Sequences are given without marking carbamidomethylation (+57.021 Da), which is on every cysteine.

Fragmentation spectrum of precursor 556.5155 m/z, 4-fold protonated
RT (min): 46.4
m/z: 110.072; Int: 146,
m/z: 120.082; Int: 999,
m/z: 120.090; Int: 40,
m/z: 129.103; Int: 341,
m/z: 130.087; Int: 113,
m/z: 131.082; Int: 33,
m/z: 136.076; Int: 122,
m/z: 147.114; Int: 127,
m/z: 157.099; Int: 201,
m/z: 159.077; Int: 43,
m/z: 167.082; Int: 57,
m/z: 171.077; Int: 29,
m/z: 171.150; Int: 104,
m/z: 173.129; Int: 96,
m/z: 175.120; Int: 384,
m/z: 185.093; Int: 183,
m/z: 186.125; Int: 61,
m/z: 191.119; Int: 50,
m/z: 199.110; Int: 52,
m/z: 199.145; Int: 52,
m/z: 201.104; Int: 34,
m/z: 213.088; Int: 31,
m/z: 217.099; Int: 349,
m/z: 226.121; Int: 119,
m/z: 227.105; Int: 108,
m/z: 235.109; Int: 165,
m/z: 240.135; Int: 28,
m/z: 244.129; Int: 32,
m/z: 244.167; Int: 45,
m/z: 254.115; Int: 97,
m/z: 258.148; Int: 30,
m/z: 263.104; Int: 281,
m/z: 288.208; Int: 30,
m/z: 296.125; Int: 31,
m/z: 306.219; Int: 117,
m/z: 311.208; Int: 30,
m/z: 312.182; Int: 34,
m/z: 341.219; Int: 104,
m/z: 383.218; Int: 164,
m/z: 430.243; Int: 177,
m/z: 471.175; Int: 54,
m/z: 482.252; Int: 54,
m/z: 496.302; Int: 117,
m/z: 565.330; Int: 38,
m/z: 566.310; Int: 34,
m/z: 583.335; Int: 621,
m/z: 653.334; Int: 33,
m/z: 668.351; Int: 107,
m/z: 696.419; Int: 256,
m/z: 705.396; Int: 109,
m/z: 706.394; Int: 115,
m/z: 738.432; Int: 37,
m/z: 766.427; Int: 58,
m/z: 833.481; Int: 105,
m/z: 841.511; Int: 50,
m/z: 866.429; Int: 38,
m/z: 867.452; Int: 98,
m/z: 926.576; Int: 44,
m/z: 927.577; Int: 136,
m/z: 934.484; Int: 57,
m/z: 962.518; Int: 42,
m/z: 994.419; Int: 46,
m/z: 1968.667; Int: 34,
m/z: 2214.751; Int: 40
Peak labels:
y1+: 175.120
y2+: 312.182
y3+: 383.218
y4+: 496.302
y5+: 583.335
y6+: 696.419
y7+: 833.481
y8+: 962.518
b2+: 263.104
y5-H2O+: 565.330
y5-NH3+: 566.310
a2+: 235.109
internal-SP-CO: 157.099
internal-SP-H2O: 167.082
internal-SP: 185.093
internal-PE-CO: 199.110
internal-PE: 227.105
internal-KE-H2O: 240.135
internal-DK: 244.129
internal-KE: 258.148
internal-PEED: 471.175
H immonium: 110.072
F immonium: 120.082
Peptide matches:
- FDSPSPEEDKEEHISLAHR: secure, 99%
PTMs: none
Elemental formula: C95H143N27O35
Monoisotopic mass: 2222.0240 Da
Precursor mass error: +4.0 ppm
Share of listed intensity explained: 55%
Protein match: SH3 domain-containing kinase-binding protein 1 (SH3KBP1, Q96B97)
Residues: 507-525
Protein's organism: Homo sapiens
Neutral mass: 2222.033 Da
Residues the ladder does not order: F1-D2, S3-E11

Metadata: Sampled organism(s): Homo sapiens. The peptide ions were fragmented by HCD.